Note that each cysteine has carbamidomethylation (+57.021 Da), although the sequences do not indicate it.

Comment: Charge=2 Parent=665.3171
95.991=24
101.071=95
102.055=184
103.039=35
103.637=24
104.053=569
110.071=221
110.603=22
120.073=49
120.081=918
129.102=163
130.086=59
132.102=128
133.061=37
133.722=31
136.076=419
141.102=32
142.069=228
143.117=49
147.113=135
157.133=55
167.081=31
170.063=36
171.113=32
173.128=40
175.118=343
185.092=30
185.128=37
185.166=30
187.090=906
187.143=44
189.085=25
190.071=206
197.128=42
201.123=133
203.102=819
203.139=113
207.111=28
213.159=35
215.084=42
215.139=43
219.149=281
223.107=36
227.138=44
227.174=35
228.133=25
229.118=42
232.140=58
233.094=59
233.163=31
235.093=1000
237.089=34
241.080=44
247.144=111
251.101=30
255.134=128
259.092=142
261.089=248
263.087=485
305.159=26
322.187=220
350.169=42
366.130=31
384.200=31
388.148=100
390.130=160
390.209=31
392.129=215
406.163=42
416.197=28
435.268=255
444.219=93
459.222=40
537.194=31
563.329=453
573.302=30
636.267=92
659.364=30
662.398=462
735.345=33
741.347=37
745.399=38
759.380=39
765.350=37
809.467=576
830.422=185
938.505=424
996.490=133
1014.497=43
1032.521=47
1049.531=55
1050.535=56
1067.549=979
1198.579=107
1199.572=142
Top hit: MMEEFVQLFR, near certain, 99%
Theoretical neutral mass: 1328.6257 Da
Precursor error: -4.6 ppm
Explained intensity: 59%
Residues the ladder does not order: none
Annotated peaks:
235.09	a2
1067.55	y8
120.08	immonium F
809.47	y6
104.05	immonium M
263.09	b2
662.40	y5
563.33	y4
938.51	y7
175.12	y1
219.15	int(FV-CO)
435.27	y3
261.09	int(ME)
322.19	y2
392.13	b3
102.06	immonium E
390.13	int(MEE)
259.09	int(EE)
247.14	int(FV)
1198.58	y9
388.15	int(EEF-H2O)
101.07	immonium Q
233.09	int(ME-CO)
1050.54	y8-NH3
1049.53	y8-H2O
241.08	int(EE-H2O)
406.16	int(EEF)
305.16	y2-NH3
228.13	int(VQ)

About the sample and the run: Sample organism: Homo sapiens. Sample conditions: strain: K562; treatment: none (nuclear proteome); extract: nuclear extract, FASP digest; method: label-free, SAX fractionation; fraction: SAX pH 3. Fragmented using HCD.